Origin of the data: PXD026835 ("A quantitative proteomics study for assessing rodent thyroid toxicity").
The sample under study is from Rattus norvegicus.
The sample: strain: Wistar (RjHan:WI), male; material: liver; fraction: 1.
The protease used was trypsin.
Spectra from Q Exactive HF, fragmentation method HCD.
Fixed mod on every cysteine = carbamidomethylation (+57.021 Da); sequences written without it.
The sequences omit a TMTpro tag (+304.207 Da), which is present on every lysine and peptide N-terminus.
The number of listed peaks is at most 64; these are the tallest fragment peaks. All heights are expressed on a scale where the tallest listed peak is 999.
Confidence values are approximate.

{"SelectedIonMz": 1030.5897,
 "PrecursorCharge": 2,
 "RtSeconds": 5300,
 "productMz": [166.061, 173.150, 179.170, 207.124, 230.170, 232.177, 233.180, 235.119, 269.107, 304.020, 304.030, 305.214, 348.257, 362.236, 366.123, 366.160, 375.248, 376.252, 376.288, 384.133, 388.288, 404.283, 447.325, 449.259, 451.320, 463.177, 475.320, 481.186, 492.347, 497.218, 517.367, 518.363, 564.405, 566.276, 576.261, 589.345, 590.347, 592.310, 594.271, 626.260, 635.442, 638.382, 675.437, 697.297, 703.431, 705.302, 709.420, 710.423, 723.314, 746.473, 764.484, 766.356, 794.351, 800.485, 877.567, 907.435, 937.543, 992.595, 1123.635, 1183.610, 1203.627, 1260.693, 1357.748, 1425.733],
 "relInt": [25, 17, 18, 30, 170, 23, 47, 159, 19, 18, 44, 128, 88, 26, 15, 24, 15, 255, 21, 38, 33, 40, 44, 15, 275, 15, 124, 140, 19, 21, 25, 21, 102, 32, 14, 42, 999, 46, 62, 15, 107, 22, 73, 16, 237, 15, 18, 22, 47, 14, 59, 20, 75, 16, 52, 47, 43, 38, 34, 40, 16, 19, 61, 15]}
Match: AVDIPHMDIEALK - very high, 99%
Mods: only the fixed ones | Elemental formula: C80[13C]14H156N18[15N]4O26S | Precursor error: +0.8 ppm | Matched intensity: 78% | Bond coverage: 12 of 12 | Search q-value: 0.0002 | Measured neutral mass: 2059.165 Da | Order not fixed by the main ion series: none
Peak labels: y1+ at 451.32, y2+ at 564.41, y3+ at 635.44, y4+ at 764.48, y5+ at 877.57, y6+ at 992.60, y7+ at 1123.64, y8+ at 1260.69, y9+ at 1357.75, b1+ at 376.25, b2+ at 475.32, b3+ at 590.35, b4+ at 703.43, b5+ at 800.49, b6+ at 937.54, b8+ at 1183.61, b8++ at 592.31, b10+ at 1425.73, y4-H2O+ at 746.47, a1+ at 348.26, a2+ at 447.33, a4+ at 675.44, int PH-CO at 207.12, int PH at 235.12, int HM at 269.11, int PHM at 366.16, int HMD at 384.13, int PHMD at 481.19, int HMDI at 497.22, int PHMDI at 594.27, int PHMDIE at 723.31, tag ion at 305.21